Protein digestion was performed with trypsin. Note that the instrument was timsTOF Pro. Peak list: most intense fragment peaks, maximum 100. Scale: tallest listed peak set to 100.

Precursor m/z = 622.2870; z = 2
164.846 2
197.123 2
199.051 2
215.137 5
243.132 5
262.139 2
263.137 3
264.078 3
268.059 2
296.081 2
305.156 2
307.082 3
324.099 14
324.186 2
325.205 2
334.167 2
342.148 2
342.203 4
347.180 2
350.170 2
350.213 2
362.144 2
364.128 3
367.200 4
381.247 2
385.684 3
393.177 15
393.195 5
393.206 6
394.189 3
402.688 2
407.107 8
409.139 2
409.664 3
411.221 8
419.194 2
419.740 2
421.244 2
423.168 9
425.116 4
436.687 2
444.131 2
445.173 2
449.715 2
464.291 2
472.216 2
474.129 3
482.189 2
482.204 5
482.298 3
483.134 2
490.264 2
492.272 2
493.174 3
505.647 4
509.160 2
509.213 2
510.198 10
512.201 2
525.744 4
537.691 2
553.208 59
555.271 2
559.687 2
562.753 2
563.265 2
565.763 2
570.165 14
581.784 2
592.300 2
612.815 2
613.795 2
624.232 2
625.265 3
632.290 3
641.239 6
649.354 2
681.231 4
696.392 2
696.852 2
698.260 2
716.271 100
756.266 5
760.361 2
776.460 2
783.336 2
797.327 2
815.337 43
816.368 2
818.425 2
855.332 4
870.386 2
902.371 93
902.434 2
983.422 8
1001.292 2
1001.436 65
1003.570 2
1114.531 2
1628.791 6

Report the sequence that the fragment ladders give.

For precursor m/z 622.2870 and charge 2+: neutral mass 1242.559 Da.

The y series is read from the C-terminus and starts from water plus a proton (19.018):
y2 262.139: +243.121 = maybe D + K, or R + S; order not shown
y3 393.177: +131.038 = M
y4 553.208: +160.031 = C(+57.02)
y5 716.271: +163.063 = Y
y6 815.337: +99.066 = V
y7 902.371: +87.034 = S
y8 1001.436: +99.065 = V
y9 1114.531: +113.095 = L/I
MH+ - last y ion: 129.04 = E

b ions read from the N-terminal end; the starting point is a proton (1.007):
b2 243.132: +242.125 = maybe E + L/I, or K + N; order not shown
b3 342.203: +99.071 = V

These singly charged ions give only part of the sequence: ELVSVYC(+57.02)M[243.121 Da]. Read L as L or I.

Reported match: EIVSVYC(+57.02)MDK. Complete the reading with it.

DK accounts for the 243.121 gap (calc. 243.122).
Its calculated mass is 1242.562 Da, and the precursor gives 1242.559.

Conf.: confident, 99%
Assigned peaks: 215.137 a2 | 243.132 b2 | 262.139 y2 | 263.137 VY internal | 324.099 YC(+57.02) internal | 324.186 b3-H2O | 342.203 b3 | 350.170 SVY internal | 393.177 y3 | 411.221 b4-H2O | 423.168 VYC(+57.02) internal | 510.198 SVYC(+57.02) internal | 553.208 y4 | 570.165 YC(+57.02)MD internal | 698.260 y5-H2O | 716.271 y5 | 797.327 y6-H2O | 815.337 y6 | 902.371 y7 | 983.422 y8-H2O | 1001.436 y8 | 1114.531 y9